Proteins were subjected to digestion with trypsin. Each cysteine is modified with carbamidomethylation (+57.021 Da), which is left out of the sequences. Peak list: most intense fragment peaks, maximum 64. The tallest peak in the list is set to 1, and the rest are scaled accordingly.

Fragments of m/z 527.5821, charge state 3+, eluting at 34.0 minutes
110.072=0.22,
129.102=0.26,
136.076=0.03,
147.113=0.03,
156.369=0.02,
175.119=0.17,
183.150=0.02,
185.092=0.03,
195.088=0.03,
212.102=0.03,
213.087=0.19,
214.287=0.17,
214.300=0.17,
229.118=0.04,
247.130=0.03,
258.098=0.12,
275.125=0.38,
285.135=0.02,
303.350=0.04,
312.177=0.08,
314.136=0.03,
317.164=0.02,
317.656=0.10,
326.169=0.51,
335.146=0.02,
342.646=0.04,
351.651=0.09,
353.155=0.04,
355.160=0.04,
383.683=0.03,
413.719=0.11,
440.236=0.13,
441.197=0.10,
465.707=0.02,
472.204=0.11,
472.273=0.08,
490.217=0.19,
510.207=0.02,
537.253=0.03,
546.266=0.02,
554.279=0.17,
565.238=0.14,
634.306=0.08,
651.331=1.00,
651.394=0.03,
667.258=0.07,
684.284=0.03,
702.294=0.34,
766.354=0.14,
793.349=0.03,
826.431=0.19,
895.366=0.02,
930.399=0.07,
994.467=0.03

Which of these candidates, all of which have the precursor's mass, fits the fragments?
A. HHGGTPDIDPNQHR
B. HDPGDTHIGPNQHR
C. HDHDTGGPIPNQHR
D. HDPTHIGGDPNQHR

Answer: A
Match counts for b and y ions: 17 for A, 8 for B, 8 for C and 10 for D.

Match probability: 99%
Annotated peaks: {"y1": 175.119, "y2": 312.177, "y3": 440.236, "y4": 554.279, "y5": 651.331, "y5^2": 326.169, "y6": 766.354, "y6^2": 383.683, "y8": 994.467, "y9^2": 546.266, "b2": 275.125, "b4^2": 195.088, "b5": 490.217, "b7": 702.294, "b7^2": 351.651, "b9": 930.399, "b9^2": 465.707, "y4-17": 537.253, "y5-17": 634.306, "y5-17^2": 317.656, "b3-18": 314.136, "b5-18": 472.204, "b6-18^2": 285.135, "b7-18": 684.284, "b7-18^2": 342.646, "a2": 247.130, "int PD-28": 185.092, "int PN": 212.102, "int PD": 213.087, "int DI": 229.118, "int HGGT": 353.155, "int PDID": 441.197, "H immonium": 110.072}